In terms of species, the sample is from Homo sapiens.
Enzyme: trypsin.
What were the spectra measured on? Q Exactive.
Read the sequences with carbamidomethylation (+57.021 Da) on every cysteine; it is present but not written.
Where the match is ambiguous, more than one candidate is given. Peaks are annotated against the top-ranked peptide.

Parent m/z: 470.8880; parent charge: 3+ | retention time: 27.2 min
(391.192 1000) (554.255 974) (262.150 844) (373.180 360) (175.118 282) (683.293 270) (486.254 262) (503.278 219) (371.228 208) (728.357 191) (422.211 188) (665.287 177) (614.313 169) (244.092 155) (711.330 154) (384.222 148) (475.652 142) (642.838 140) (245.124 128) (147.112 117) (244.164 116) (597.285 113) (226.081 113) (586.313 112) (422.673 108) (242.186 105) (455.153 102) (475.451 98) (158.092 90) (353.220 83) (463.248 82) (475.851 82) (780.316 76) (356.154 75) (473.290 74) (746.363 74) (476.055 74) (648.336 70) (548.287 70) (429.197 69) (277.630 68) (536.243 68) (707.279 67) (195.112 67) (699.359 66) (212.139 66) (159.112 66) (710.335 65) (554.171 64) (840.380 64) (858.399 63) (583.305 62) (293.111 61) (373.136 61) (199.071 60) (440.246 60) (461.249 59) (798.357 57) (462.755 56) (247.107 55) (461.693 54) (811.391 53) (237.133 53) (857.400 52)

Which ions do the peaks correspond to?
y1-NH3 158.092
y1 175.118
b2 242.186
internal DQ 244.092
y2-NH3 245.124
y2 262.150
y4(2+) 277.630
internal EY 293.111
b3-H2O 353.220
b3 371.228
internal EDQ 373.136
y3-H2O 373.180
y3 391.192
b7(2+) 429.197
b4 486.254
y4-H2O 536.243
y4 554.255
a5 586.313
b5-NH3 597.285
b5 614.313
y5-H2O 665.287
y5 683.293
b6-NH3 711.330
b6 728.357
y6-NH3 780.316
b7 857.400

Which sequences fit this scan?
- KLEDQNEYESR 0.99

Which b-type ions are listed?
b2, b3, b4, b5, b6 and b7.